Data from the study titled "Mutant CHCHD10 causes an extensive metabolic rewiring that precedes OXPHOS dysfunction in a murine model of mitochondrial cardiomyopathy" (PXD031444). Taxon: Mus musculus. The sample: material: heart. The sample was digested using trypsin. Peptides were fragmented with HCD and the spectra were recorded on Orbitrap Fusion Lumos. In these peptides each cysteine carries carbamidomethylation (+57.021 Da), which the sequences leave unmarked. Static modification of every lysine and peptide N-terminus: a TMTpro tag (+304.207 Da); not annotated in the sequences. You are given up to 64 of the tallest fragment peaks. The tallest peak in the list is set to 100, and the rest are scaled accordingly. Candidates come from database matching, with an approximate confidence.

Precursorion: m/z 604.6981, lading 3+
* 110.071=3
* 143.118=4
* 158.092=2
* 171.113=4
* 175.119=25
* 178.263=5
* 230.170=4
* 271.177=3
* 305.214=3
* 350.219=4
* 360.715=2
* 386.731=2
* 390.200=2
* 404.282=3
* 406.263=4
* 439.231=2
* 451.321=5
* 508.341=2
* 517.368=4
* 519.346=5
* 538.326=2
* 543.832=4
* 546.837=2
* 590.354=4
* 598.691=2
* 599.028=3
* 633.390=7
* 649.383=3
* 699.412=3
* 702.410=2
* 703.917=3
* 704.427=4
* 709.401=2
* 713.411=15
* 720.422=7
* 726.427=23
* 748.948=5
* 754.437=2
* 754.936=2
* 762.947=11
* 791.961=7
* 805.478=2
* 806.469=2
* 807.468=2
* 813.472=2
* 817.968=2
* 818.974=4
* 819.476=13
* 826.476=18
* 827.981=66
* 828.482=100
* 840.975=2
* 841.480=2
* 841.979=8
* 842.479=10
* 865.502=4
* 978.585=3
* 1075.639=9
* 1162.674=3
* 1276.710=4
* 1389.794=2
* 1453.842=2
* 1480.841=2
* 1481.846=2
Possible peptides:
  TINSPLRPNQVIR (very strong, 99%)
Molecular formula: C73[13C]7H139N23[15N]2O22
Theoretical neutral mass: 1811.0702 Da
Explained intensity: 35%
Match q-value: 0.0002
Stretches of unproven order: P5-R7, P8-N9
Ions assigned: y1 at 175.119, y6 at 726.427, b10 2+ at 713.411, b11 2+ at 762.947, y9-NH3 at 1075.639, b4 at 720.422, b3 at 633.390, b2 at 519.346, y7-NH3 at 865.502, b7 2+ at 543.832, b1 at 406.263, y11-NH3 at 1276.710, y10 2+ at 590.354, parent-NH3 3+ at 599.028, y10-NH3 at 1162.674, b9 2+ at 649.383, y8-NH3 at 978.585, tag ion at 305.214, y2-NH3 at 271.177, y12 2+ at 703.917, b11-NH3 2+ iso1 at 754.936, b4-H2O at 702.410, y9 2+ at 546.837, parent-H2O 3+ at 598.691, y9-NH3 2+ at 538.326, y12-NH3 at 1389.794, b11-NH3 2+ at 754.437, y1-NH3 at 158.092, y6-NH3 at 709.401, internal PNQV at 439.231